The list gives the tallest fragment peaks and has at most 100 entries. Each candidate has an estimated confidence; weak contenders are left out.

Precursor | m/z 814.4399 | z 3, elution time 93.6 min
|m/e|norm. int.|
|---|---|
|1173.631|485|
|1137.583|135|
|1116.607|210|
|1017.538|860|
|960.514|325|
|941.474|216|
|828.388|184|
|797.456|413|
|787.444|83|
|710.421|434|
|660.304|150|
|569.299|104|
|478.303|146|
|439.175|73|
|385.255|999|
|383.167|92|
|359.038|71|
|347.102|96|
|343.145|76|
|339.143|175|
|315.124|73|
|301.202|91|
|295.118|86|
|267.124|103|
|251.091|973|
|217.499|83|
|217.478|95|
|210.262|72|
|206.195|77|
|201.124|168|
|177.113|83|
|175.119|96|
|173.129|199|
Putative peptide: SIAC(cam)DIPALLTLGVGYSPIDPLR
P(correct): 0.99
Alternative assignments: nothing close
PTMs: carbamidomethylation on C4
Explained intensity: 64%
Bond coverage: 12 of 22
Species: Segatella baroniae
Precursor neutral mass: 2440.298 Da
Peak identities:
mz,ion
175.119,y1
385.255,y3
710.421,y6
797.456,y7
960.514,y8
1017.538,y9
1116.607,y10
1173.631,y11
201.124,b2
660.304,b6
828.388,b8
941.474,b9
173.129,a2
347.102,internal-AC(cam)D

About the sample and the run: The sample originates from Segatella baroniae B14. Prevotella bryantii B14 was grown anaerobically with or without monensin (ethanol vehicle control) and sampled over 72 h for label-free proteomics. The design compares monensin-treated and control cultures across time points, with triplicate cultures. The sample: strain: B14; material: cells; medium: M2-B. Proteins were proteolysed with trypsin. The instrument was Q Exactive HF, and the fragmentation method was HCD.